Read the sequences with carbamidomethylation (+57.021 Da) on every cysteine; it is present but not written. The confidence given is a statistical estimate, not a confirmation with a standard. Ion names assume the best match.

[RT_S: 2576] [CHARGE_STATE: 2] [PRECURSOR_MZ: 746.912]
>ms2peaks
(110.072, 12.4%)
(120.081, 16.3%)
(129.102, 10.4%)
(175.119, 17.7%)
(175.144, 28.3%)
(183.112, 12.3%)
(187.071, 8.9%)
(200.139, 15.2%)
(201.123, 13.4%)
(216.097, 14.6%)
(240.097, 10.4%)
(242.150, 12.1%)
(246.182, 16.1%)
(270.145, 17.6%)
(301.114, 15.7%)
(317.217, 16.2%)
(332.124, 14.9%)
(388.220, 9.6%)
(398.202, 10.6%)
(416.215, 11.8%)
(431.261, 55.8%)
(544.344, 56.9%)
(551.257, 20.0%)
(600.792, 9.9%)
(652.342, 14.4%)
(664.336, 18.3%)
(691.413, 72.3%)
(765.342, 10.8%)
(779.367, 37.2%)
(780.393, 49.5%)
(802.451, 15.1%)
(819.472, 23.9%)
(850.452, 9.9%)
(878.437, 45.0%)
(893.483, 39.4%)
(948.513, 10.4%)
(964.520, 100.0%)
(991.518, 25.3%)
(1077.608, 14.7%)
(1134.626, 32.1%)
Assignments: 964.520 [y8] | 780.393 [y6] | 893.483 [y7] | 1134.626 [y10] | 175.119 [y1] | 270.145 [b3-H2O] | 120.081 [imm F] | 1077.608 [y9] | 216.097 [SAG internal] | 652.342 [y5] | 201.123 [b2] | 183.112 [b2-H2O] | 242.150 [AGI internal] | 416.215 [b5] | 398.202 [b5-H2O] | 388.220 [a5]
Proposed peptide: LSSAGIAIQQFTTR
Match probability: 99%
Competing matches: none
Formula: C65H109N19O21; Monoisotopic mass: 1491.8045 Da; Share of listed intensity explained: 41%; Residues the ladder does not order: L1-S2, S3-A4, Q10-T13

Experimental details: For digestion, trypsin was used. Mass spectrometer: Q Exactive. Fragmentation method: HCD.